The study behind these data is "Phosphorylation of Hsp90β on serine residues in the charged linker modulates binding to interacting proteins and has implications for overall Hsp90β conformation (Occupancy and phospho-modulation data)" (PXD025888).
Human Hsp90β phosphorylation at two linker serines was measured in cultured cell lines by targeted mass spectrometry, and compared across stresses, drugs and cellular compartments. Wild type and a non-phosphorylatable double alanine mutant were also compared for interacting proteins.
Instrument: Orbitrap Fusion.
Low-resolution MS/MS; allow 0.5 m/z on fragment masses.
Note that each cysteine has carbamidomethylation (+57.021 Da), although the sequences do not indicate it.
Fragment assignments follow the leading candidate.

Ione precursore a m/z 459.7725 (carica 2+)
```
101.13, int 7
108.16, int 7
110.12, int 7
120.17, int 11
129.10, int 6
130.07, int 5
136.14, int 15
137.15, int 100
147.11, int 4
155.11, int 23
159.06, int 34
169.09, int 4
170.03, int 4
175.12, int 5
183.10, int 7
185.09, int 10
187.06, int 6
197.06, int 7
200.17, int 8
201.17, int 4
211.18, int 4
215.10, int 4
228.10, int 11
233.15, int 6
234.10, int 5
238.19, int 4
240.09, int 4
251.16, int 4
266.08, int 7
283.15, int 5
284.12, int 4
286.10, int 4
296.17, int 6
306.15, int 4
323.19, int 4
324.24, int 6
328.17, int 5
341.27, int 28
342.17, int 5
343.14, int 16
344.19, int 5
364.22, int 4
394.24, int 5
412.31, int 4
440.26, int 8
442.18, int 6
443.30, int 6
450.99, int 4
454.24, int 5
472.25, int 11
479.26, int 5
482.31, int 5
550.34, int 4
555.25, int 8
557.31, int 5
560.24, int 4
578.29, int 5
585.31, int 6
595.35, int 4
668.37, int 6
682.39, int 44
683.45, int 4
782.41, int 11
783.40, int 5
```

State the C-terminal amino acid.
K, that is, lysine.

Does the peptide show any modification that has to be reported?
Yes, as follows: a heavy SILAC label on K1 and a heavy SILAC label on K7.

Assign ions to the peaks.
155.11 y1 +K(+8); 341.27 y2 +W; 440.26 y3 +V; 555.25 y4 +D; 668.37 y5 +I; 782.41 y6 +N; 251.16 b2 +K(+8)N; 364.22 b3 +I; 479.26 b4 +D; 578.29 b5 +V; 137.15 y1-H2O; 323.19 y2-H2O; 233.15 b2-H2O; 560.24 b5-H2O; 550.34 a5; 159.06 immonium W; 783.40 y6 isotope

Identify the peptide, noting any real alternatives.
1. K(+8)NIDVWK(+8) [99%]

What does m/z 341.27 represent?
At m/z 341.27 the ion is y2, which denotes the last 2 residues (WK), charge 1+.